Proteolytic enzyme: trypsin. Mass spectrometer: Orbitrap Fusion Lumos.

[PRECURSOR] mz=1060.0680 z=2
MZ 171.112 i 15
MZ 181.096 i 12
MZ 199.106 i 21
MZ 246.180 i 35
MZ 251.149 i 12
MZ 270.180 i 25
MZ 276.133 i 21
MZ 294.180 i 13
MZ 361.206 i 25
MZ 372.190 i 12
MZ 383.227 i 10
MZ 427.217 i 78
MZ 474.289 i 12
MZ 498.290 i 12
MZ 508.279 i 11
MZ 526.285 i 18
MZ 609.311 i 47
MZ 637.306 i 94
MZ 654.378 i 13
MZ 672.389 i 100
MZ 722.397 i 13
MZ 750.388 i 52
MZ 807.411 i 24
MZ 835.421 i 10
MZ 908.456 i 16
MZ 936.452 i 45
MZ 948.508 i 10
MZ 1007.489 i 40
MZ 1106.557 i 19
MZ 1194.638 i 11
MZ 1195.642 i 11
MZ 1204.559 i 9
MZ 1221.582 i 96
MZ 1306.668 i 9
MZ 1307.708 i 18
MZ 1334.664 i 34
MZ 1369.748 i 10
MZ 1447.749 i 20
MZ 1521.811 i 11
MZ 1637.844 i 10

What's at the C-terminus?
Lysine (K)

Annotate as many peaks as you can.
* 171.112 = LG internal
* 181.096 = PT-H2O internal
* 199.106 = PT internal
* 246.180 = y2
* 251.149 = HL internal
* 276.133 = FQ internal
* 361.206 = y3
* 372.190 = b3
* 427.217 = PTID internal
* 474.289 = y4
* 498.290 = y9-H2O^2
* 526.285 = PTIDV internal
* 609.311 = a5
* 637.306 = b5
* 654.378 = y6-H2O
* 672.389 = y6
* 722.397 = a6
* 750.388 = b6
* 807.411 = b7
* 908.456 = a8
* 936.452 = b8
* 1007.489 = b9
* 1106.557 = b10
* 1204.559 = b11-NH3
* 1221.582 = b11
* 1306.668 = a12
* 1334.664 = b12
* 1369.748 = y13
* 1447.749 = b13

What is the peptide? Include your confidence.
1) [Gln->pyro-Glu]-QIFQHLGEAVDIIPTIDVK (0.99)

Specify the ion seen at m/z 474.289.
Identity of m/z 474.289: y4 - the last 4 residues (IDVK), charge 1+.

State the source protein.
O-methyltransferase, family 3 (Fjoh_1776, A5FJ13), residues 110 to 128.